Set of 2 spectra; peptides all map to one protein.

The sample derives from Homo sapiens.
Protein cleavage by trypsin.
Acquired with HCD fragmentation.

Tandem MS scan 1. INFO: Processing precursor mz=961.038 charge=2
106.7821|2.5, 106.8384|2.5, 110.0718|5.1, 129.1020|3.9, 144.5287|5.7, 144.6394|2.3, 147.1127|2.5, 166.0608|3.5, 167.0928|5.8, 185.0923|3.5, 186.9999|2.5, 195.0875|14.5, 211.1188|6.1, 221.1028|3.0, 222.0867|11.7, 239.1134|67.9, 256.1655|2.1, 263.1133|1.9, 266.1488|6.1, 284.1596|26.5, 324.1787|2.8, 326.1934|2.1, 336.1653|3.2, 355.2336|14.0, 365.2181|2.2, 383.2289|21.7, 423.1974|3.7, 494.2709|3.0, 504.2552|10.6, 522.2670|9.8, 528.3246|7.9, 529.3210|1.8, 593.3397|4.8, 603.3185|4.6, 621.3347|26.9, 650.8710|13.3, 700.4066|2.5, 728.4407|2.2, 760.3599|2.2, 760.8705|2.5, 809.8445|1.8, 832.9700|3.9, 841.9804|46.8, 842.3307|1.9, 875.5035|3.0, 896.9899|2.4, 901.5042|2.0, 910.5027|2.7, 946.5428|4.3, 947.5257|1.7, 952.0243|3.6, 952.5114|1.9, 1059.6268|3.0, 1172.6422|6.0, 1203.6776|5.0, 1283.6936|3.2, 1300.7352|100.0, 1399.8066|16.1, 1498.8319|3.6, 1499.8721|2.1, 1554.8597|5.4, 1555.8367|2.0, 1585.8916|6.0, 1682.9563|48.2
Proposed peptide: THPSVVPGSIAFSLPQRK (0.99)
Peak assignments: 147.1127 y1+ | 528.3246 y4+ | 728.4407 y6+ | 875.5035 y7+ | 946.5428 y8+ | 1059.6268 y9+ | 1203.6776 y11+ | 1300.7352 y12+ | 650.8710 y12++ | 1399.8066 y13+ | 700.4066 y13++ | 1585.8916 y15+ | 1682.9563 y16+ | 841.9804 y16++ | 910.5027 y17++ | 239.1134 b2+ | 336.1653 b3+ | 423.1974 b4+ | 522.2670 b5+ | 621.3347 b6+ | 129.1020 y1-H2O+ | 593.3397 y11-H2O++ | 832.9700 y16-H2O++ | 901.5042 y17-H2O++ | 221.1028 b2-H2O+ | 504.2552 b5-H2O+ | 603.3185 b6-H2O+ | 211.1188 a2+ | 494.2709 a5+ | 952.0243 precursor-H2O++ | 952.5114 precursor-NH3++ | 185.0923 int. PS | 266.1488 int. PSV-H2O | 284.1596 int. PSV | 383.2289 int. PSVV | 110.0718 immonium H

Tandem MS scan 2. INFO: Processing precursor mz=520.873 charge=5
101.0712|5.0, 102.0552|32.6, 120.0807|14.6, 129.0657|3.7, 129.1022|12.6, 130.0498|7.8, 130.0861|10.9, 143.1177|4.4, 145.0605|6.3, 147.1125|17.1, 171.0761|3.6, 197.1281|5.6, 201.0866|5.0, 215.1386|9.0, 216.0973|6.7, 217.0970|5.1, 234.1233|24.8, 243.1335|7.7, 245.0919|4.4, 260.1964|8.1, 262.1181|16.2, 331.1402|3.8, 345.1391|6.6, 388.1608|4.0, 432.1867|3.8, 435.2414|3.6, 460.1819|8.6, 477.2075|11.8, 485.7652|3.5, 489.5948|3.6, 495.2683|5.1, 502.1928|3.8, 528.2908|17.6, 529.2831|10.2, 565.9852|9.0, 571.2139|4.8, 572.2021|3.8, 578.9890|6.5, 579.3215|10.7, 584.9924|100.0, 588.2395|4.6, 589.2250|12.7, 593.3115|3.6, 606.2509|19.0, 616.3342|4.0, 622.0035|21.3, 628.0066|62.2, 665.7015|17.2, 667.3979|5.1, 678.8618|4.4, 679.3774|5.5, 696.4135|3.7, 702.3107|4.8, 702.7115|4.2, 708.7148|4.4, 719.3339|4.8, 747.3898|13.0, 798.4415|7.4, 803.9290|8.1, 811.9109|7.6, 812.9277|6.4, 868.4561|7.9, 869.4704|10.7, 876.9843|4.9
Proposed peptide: NFSGAELEGLVRAAQSTAMNRHIK (0.99)
Peak assignments: 147.1125 y1+ | 260.1964 y2+ | 667.3979 y5+ | 798.4415 y6+ | 869.4704 y7+ | 435.2414 y7++ | 485.7652 y8++ | 529.2831 y9++ | 593.3115 y10++ | 495.2683 y13+++ | 528.2908 y14+++ | 565.9852 y15+++ | 876.9843 y16++ | 584.9924 y16+++ | 628.0066 y17+++ | 665.7015 y18+++ | 708.7148 y19+++ | 262.1181 b2+ | 477.2075 b5+ | 606.2509 b6+ | 719.3339 b7+ | 129.1022 y1-H2O+ | 130.0861 y1-NH3+ | 245.0919 b2-NH3+ | 331.1402 b3-H2O+ | 388.1608 b4-H2O+ | 460.1819 b5-NH3+ | 588.2395 b6-H2O+ | 589.2250 b6-NH3+ | 702.3107 b7-NH3+ | 234.1233 a2+ | 129.0657 int. GA | 145.0605 int. SG | 201.0866 int. AE | 215.1386 int. EL-CO | 216.0973 int. QS | 243.1335 int. EL | 345.1391 int. SGAE | 101.0712 immonium Q | 102.0552 immonium E | 120.0807 immonium F

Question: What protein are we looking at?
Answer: Vesicle-fusing ATPase (NSF, P46459).

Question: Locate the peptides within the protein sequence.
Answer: THPSVVPGSIAFSLPQRK (51-68), NFSGAELEGLVRAAQSTAMNRHIK (435-458).

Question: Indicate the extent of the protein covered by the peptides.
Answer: The coverage comes to 42 of 744 residues, or 6%.